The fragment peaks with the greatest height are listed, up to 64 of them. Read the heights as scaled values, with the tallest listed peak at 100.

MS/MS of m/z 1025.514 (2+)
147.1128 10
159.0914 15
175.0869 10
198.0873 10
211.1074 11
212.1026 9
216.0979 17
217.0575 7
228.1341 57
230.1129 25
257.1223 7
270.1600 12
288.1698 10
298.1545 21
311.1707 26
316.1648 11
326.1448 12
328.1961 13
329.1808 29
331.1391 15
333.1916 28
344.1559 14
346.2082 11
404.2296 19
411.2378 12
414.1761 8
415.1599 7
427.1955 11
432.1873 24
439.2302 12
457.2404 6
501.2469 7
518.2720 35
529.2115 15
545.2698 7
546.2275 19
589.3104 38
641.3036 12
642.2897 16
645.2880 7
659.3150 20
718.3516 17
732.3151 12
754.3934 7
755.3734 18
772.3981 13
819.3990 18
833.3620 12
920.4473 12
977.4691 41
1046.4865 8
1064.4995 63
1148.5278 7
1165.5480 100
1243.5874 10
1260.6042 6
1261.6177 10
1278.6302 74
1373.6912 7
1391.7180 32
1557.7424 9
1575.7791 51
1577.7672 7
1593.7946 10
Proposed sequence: INTQW(ox)LLTSGTTEANAWK (fairly high)
Molecular formula: C91H140N24O30
Monoisotopic mass: 2049.0167 Da
Bonds covered: 16 of 17
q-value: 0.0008
Source protein: Streptavidin (P22629)
Residues: 128-145
Species: Streptomyces avidinii
Neutral mass: 2049.013 Da
Residues whose order the peaks leave open: I1-N2
Fragment annotation:
147.1128 10 [y1]
159.0914 15 [imm W]
175.0869 10 [n/a]
198.0873 10 [int(NT-H2O)]
211.1074 11 [b2-NH3]
212.1026 9 [int(TQ-H2O)]
216.0979 17 [int(NT)]
217.0575 7 [n/a]
228.1341 57 [b2]
230.1129 25 [int(TQ)]
257.1223 7 [int(ANA)]
270.1600 12 [n/a]
288.1698 10 [n/a]
298.1545 21 [n/a]
311.1707 26 [b3-H2O]
316.1648 11 [y2-NH3]
326.1448 12 [int(NTQ-H2O)]
328.1961 13 [n/a]
329.1808 29 [b3]
331.1391 15 [int(QW(ox))]
333.1916 28 [y2]
344.1559 14 [int(NTQ)]
346.2082 11 [n/a]
404.2296 19 [y3]
411.2378 12 [n/a]
414.1761 8 [int(TQW(ox)-H2O)]
415.1599 7 [n/a]
427.1955 11 [n/a]
432.1873 24 [int(TQW(ox))]
439.2302 12 [b4-H2O]
457.2404 6 [b4]
501.2469 7 [y4-NH3]
518.2720 35 [y4]
529.2115 15 [n/a]
545.2698 7 [int(TQW(ox)L)]
546.2275 19 [int(NTQW(ox))]
589.3104 38 [y5]
641.3036 12 [b5-H2O]
642.2897 16 [b5-NH3]
645.2880 7 [n/a]
659.3150 20 [b5]
718.3516 17 [y6]
732.3151 12 [n/a]
754.3934 7 [b6-H2O]
755.3734 18 [b6-NH3]
772.3981 13 [b6]
819.3990 18 [y7]
833.3620 12 [n/a]
920.4473 12 [y8]
977.4691 41 [y9]
1046.4865 8 [y10-H2O]
1064.4995 63 [y10]
1148.5278 7 [y11-NH3]
1165.5480 100 [y11]
1243.5874 10 [n/a]
1260.6042 6 [n/a]
1261.6177 10 [n/a]
1278.6302 74 [y12]
1373.6912 7 [n/a]
1391.7180 32 [y13]
1557.7424 9 [n/a]
1575.7791 51 [y14-H2O]
1577.7672 7 [n/a]
1593.7946 10 [y14]

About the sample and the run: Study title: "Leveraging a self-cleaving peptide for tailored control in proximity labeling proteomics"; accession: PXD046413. Organism(s): Homo sapiens. Sample details: material: cells; extract: streptavidin pull-down of biotinylated proteins. Proteins were subjected to digestion with trypsin. Spectrometer: Q Exactive HF. Processing: isotope clusters collapsed and converted to charge 1; other peaks left as measured.